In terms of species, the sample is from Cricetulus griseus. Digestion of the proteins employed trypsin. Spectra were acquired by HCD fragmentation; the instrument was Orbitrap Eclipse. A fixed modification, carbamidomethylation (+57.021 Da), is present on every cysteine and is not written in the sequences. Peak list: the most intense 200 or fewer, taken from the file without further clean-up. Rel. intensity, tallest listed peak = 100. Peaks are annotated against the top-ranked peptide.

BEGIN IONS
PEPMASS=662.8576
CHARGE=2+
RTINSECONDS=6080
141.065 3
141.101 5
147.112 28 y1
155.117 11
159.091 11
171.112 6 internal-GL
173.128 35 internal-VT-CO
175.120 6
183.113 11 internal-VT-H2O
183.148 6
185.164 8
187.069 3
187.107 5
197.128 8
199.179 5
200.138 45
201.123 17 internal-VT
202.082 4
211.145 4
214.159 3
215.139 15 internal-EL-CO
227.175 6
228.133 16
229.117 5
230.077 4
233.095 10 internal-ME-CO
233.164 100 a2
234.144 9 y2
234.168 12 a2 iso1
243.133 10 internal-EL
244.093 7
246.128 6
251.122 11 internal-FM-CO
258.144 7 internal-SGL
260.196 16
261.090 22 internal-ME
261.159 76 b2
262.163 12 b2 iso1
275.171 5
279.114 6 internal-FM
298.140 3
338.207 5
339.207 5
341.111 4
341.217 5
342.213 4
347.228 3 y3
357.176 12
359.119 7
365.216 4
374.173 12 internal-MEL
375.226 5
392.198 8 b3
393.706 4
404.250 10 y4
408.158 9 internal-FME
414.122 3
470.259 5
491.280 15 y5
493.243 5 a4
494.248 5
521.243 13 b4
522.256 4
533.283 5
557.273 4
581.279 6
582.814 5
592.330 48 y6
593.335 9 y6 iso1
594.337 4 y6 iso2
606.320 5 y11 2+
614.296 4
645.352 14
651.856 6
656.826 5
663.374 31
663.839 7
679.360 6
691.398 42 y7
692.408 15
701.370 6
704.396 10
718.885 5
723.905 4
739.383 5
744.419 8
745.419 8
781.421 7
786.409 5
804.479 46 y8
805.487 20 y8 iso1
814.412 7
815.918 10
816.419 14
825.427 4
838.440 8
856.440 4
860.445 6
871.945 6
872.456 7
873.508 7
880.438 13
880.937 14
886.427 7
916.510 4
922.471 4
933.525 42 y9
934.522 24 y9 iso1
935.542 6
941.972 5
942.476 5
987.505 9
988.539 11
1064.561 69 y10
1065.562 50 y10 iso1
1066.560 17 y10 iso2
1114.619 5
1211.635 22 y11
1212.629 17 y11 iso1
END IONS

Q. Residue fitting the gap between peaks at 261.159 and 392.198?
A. Taking the difference yields 131.039, in agreement with methionine (M), residue mass 131.040.

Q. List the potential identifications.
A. IFMELVTSGLSK [almost certain, 99%]

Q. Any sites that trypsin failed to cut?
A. No site was missed.

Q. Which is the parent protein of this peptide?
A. Small ribosomal subunit protein mS31 (Mrps31, A0A061IIF5), residues 341 to 352; it is shared, with other genes numbering 1.

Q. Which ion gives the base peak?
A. m/z 233.164 is a2: the first 2 residues (IF), charge 1+, minus CO.

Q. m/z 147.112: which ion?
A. The annotation at m/z 147.112 is y1, which stands for the last residue (K), charge 1+.